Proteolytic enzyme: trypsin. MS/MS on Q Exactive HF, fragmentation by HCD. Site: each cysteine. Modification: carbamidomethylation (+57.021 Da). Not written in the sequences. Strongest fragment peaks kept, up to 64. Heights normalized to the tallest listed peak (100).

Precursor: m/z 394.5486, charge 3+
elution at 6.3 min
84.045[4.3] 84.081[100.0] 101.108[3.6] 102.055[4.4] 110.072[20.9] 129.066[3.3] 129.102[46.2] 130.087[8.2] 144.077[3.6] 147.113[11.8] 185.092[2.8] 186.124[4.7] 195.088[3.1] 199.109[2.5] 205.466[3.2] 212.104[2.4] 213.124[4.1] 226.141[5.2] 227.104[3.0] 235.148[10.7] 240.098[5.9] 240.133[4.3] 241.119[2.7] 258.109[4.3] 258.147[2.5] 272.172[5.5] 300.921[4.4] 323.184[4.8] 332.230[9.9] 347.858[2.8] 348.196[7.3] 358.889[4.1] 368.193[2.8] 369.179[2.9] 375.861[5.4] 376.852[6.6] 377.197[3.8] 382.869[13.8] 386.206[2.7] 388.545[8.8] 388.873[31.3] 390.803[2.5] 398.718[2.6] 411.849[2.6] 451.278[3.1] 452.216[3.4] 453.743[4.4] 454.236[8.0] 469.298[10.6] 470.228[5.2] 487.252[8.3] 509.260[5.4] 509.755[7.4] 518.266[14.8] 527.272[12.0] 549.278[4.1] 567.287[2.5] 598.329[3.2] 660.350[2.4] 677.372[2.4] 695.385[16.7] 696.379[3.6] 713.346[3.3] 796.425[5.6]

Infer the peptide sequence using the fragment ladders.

The precursor, m/z 394.5486 with charge state 3+, has neutral mass 1180.624 Da.

We read the y series from the C-terminus, starting from water plus a proton (19.018):
y1 147.113: +128.095 = K
y3 332.230: +185.117 = a gap that may be G + K (this step gives no order)
y5 598.329: +266.099 = a gap that may be E + H (this step gives no order)
y6 695.385: +97.056 = P
y7 796.425: +101.040 = T
Intact peptide (MH+) less the final y ion: 385.21 = a gap (residues unknown)

From a start of one proton (1.007), the b ions read from the N-terminal end:
b2 258.147: +257.140 = a gap that may be E + K, or R + T (this step gives no order)
b3 386.206: +128.059 = Q
b4 487.252: +101.046 = T
b6 713.346: +226.094 = a gap that may be E + P (this step gives no order)

Joining the ladders at b 713.346 and y 598.329: 129.04 = E
Joining the ladders at b 713.346 and y 332.230: 137.06 = H

Together the steps give {257.140}QTPEH{185.117}K, with each open stretch written as its mass.

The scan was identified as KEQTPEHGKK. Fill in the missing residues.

257.140 = KE (calculated 257.138)
185.117 = GK (calculated 185.116)
Peptide mass: 1180.620 Da (calculated).

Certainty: almost certain
Interpreted peaks: 84.045 -> immonium E-H2O, 84.081 -> immonium K-NH3, 101.108 -> a1, 102.055 -> immonium E, 110.072 -> immonium H, 129.102 -> y1-H2O, 130.087 -> y1-NH3, 147.113 -> y1, 185.092 -> b3-NH3²⁺, 186.124 -> int. GK, 195.088 -> int. HG, 199.109 -> int. TP, 227.104 -> int. PE, 235.148 -> y4²⁺, 240.098 -> int. EQ-H2O, 240.133 -> b2-H2O, 241.119 -> b2-NH3, 258.109 -> int. EQ, 258.147 -> b2, 323.184 -> int. HGK, 332.230 -> y3, 348.196 -> y6²⁺, 368.193 -> b3-H2O, 369.179 -> b3-NH3, 386.206 -> b3, 388.545 -> p-H2O³⁺, 388.873 -> p-NH3³⁺, 398.718 -> y7²⁺, 451.278 -> y4-H2O, 453.743 -> y8-H2O²⁺, 454.236 -> y8-NH3²⁺, 470.228 -> b4-NH3, 487.252 -> b4, 509.260 -> b9-H2O²⁺, 509.755 -> b9-NH3²⁺, 518.266 -> b9²⁺, 527.272 -> y9²⁺, 549.278 -> int. PEHGK, 598.329 -> y5, 677.372 -> y6-H2O, 695.385 -> y6, 713.346 -> b6, 796.425 -> y7